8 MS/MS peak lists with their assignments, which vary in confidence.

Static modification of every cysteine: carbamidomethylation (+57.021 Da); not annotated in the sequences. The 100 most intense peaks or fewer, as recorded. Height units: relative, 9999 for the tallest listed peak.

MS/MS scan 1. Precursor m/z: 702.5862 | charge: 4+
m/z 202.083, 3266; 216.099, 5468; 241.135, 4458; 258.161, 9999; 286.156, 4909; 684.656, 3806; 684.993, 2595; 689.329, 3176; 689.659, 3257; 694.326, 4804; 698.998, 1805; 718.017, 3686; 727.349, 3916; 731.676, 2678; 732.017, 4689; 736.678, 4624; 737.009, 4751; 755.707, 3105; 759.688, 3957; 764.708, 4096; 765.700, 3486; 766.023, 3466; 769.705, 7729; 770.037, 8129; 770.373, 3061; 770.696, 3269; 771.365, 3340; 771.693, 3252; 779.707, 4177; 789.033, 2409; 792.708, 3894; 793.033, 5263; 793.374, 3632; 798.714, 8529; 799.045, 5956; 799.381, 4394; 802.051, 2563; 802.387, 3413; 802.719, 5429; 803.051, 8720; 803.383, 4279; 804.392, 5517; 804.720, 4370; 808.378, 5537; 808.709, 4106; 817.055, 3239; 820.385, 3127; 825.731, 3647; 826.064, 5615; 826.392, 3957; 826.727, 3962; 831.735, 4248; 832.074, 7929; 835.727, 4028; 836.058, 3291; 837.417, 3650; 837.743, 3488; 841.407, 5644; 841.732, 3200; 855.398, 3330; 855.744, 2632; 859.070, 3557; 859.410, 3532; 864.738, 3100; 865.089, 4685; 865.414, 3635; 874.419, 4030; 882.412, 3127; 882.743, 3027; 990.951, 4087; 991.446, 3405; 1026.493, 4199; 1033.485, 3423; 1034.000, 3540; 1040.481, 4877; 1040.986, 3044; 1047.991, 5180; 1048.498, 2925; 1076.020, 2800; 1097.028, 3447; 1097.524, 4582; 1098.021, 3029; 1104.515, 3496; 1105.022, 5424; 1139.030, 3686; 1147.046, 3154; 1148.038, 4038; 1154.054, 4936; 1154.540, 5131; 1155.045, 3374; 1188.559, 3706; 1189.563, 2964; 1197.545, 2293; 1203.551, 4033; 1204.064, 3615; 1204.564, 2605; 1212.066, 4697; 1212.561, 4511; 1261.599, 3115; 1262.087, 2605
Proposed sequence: unassigned

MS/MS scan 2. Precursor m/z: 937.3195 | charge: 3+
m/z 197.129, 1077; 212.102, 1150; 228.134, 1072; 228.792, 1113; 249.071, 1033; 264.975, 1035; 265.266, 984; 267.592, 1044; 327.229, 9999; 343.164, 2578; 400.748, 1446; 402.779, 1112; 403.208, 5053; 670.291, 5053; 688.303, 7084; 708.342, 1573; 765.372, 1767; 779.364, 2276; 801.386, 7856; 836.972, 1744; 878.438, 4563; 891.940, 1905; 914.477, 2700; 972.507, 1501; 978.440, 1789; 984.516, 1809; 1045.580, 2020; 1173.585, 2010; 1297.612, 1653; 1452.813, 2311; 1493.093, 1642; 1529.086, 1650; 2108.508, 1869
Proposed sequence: unassigned

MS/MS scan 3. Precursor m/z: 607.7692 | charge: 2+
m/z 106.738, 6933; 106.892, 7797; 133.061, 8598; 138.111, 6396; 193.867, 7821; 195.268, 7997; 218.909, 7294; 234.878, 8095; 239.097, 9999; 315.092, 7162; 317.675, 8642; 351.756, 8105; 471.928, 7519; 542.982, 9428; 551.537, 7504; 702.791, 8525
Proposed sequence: no reliable match

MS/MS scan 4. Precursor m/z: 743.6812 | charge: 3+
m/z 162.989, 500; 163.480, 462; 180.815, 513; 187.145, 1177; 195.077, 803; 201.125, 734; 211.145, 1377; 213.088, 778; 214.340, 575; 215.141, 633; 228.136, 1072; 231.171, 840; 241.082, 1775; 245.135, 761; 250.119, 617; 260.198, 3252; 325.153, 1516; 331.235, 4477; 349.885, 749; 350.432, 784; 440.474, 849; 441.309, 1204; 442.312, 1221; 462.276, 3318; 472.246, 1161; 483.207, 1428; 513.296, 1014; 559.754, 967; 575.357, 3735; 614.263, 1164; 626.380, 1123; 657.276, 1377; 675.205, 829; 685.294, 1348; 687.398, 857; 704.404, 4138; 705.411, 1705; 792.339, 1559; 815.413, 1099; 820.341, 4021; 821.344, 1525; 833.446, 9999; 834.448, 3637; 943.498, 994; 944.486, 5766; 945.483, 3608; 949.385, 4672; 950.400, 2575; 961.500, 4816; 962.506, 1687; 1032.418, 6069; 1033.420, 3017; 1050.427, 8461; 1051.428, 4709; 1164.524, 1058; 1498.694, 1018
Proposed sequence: unknown

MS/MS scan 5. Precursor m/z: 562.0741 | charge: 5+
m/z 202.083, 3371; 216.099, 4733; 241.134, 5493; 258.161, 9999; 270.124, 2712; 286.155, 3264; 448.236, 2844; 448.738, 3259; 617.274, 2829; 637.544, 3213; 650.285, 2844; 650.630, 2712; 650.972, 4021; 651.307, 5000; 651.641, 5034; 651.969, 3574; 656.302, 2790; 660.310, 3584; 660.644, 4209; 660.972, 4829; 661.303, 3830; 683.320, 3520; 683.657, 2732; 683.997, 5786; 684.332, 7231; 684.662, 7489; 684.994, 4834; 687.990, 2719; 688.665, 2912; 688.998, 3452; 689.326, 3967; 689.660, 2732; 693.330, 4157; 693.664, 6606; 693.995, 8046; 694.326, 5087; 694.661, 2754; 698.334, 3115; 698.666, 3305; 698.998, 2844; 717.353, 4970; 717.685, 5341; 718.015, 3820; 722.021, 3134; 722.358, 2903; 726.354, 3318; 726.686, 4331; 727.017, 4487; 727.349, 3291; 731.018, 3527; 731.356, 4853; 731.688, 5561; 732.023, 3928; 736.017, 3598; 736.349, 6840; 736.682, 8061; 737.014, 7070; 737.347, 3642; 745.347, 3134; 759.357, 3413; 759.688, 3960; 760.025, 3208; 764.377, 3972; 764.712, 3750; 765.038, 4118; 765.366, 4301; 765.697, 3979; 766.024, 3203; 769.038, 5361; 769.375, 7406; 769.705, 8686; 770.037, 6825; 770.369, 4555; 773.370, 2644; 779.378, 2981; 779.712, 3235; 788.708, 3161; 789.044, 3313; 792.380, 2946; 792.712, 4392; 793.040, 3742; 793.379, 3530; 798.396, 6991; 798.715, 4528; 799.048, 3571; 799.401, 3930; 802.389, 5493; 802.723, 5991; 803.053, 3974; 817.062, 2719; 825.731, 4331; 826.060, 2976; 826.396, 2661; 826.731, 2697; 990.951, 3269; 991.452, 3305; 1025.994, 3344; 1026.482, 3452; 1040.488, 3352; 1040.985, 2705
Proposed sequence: none found

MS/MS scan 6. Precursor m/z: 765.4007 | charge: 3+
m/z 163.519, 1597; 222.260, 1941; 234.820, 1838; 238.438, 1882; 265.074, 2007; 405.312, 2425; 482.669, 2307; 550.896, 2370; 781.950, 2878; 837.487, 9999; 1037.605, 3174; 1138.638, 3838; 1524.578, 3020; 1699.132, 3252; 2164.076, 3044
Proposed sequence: no confident match

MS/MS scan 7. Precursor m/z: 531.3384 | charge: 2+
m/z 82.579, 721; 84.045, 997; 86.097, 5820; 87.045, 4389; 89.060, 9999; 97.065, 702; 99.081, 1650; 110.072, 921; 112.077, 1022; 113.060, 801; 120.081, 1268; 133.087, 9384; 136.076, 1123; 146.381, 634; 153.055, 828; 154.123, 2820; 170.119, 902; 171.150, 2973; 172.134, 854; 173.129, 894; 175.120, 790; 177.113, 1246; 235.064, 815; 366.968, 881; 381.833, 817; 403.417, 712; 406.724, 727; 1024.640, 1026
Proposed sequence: no peptide assigned

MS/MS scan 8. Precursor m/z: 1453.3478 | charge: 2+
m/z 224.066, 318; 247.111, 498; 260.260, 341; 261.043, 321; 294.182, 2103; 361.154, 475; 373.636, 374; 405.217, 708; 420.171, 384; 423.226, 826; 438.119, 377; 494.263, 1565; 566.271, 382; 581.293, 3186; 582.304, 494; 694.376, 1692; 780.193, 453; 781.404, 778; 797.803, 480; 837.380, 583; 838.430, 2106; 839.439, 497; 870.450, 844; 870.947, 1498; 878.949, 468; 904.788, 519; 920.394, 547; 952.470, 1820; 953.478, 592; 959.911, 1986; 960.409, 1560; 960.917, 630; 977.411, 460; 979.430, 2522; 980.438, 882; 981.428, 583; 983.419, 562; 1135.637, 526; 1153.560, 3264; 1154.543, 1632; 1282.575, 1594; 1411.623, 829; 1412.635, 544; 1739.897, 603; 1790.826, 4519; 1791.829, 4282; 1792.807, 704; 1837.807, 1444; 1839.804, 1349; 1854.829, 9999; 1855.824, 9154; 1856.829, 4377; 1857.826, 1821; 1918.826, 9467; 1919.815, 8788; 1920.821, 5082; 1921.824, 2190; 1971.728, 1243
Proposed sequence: unassigned

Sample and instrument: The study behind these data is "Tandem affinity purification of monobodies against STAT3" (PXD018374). The sample comes from Homo sapiens. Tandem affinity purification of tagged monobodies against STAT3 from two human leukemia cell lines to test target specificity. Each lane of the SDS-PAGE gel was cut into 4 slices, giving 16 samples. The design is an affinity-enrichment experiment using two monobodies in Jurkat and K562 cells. Data were collected on Q Exactive.